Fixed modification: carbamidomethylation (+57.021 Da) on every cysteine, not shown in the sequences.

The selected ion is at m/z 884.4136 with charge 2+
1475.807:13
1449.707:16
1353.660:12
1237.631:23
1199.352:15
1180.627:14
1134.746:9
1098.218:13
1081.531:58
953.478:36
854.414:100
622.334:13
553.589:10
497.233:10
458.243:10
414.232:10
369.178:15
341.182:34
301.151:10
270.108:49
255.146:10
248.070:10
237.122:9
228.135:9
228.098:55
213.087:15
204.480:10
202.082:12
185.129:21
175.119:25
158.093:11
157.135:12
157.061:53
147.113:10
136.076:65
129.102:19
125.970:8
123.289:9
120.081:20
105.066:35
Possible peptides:
* SCAPDGVQVGFGSFSPR: 99%
Calculated monoisotopic mass: 1766.8046 Da
Precursor error: +4.5 ppm
Cleavages seen: 7 of 16
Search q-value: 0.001
Protein: Glutamine-dependent NAD(+) synthetase (HMPREF9195_01503, A0AA87NR30)
Location: 632-648
Observed mass: 1766.813 Da
Residues the ladder does not order: S1-C2, P4-D5, G6-V7, G10-P16
Labelled peaks: 175.119 = y1; 854.414 = y8; 953.478 = y9; 1081.531 = y10; 1237.631 = y12; 1449.707 = y14; 248.070 = b2; 158.093 = y1-NH3; 255.146 = y2-NH3; 270.108 = internal-PDG; 369.178 = internal-PDGV; 497.233 = internal-PDGVQ; 120.081 = F immonium

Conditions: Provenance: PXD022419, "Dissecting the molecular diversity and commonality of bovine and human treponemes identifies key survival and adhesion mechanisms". The sample: organism: Treponema sp. T19; material: cell pellet. enzyme=trypsin. The mass spectrometer was Q Exactive.